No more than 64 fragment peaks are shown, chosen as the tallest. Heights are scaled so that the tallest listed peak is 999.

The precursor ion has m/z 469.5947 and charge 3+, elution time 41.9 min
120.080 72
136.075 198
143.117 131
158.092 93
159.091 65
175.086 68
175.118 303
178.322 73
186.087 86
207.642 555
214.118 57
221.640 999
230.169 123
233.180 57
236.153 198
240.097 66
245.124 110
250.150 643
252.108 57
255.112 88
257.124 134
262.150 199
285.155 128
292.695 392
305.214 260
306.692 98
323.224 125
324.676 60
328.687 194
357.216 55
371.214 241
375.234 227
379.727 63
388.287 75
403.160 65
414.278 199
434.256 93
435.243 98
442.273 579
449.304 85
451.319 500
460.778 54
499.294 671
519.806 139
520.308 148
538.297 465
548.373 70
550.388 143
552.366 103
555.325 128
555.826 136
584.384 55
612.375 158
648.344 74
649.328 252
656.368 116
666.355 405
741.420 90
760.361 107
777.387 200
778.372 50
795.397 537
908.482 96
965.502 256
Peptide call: [TMTpro]-HGLEQYLSR
Est. probability: 99%
Other contenders: none in contention
Theoretical neutral mass: 1405.7639 Da
Precursor error: -1.1 ppm
Share of listed intensity explained: 62%
Bonds covered: 8 of 8
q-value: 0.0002
Source protein: Guided entry of tail-anchored proteins factor CAMLG (CAMLG, P49069)
Position in protein: 150-158
Observed mass: 1405.762 Da
Annotated peaks: 136.075: immonium Y | 158.092: y1-NH3 | 175.118: y1 | 221.640: b1++ | 245.124: y2-NH3 | 250.150: b2++ | 262.150: y2 | 305.214: intact tag | 306.692: b3++ | 324.676: y5-H2O++ | 371.214: b4++ | 375.234: y3 | 414.278: a1 | 435.243: b5++ | 442.273: b1 | 499.294: b2 | 538.297: y4 | 584.384: a3 | 612.375: b3 | 648.344: y5-H2O | 649.328: y5-NH3 | 666.355: y5 | 741.420: b4 | 777.387: y6-H2O | 778.372: y6-NH3 | 795.397: y6 | 908.482: y7 | 965.502: y8

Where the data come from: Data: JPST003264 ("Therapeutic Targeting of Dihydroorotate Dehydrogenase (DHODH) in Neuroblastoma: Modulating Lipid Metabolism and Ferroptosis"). The sample was sourced from Homo sapiens. Recorded for this sample: strain: SK-N-BE(2)C; material: cells; medium: DMEM with 10% fetal bovine serum; mixed conditions: Regorafenib vs DMSO vehicle, DHODH shRNA knockdown vs LacZ control; fraction: fraction 7. Digest: trypsin. Fragment spectra were generated by HCD and measured on Orbitrap Fusion Lumos.